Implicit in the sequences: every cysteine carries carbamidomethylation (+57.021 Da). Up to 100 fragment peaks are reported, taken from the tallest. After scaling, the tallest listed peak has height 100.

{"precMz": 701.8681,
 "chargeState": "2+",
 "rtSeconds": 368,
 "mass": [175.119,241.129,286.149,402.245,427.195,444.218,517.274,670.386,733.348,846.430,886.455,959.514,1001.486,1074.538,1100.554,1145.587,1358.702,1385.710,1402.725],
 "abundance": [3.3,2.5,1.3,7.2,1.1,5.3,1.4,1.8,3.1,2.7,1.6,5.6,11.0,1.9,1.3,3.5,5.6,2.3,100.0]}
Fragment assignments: 175.119 = y1, 241.129 = b2-NH3, 286.149 = y2-NH3, 402.245 = y3, 427.195 = b4-NH3, 444.218 = b4, 517.274 = y4, 670.386 = b6, 733.348 = y6, 846.430 = y7, 886.455 = b8, 959.514 = y8, 1001.486 = b9, 1074.538 = y9, 1100.554 = b10, 1145.587 = y10, 1402.725 = prec
Best hit: TRADLISEDVQR
ID confidence: confident
Also possible: none found
Modifications: none
Elemental formula: C57H99N19O22
Error: +0.3 ppm
Bond coverage: 9 of 11
Precursor neutral mass: 1401.722 Da
Residues the ladder does not order: T1-R2, S7-E8

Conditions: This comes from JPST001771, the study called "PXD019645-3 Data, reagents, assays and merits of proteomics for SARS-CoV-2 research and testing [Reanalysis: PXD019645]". Sample details: material: cells. The peptides come from proteins digested with trypsin. The experiment used Orbitrap Fusion Lumos as its mass spectrometer.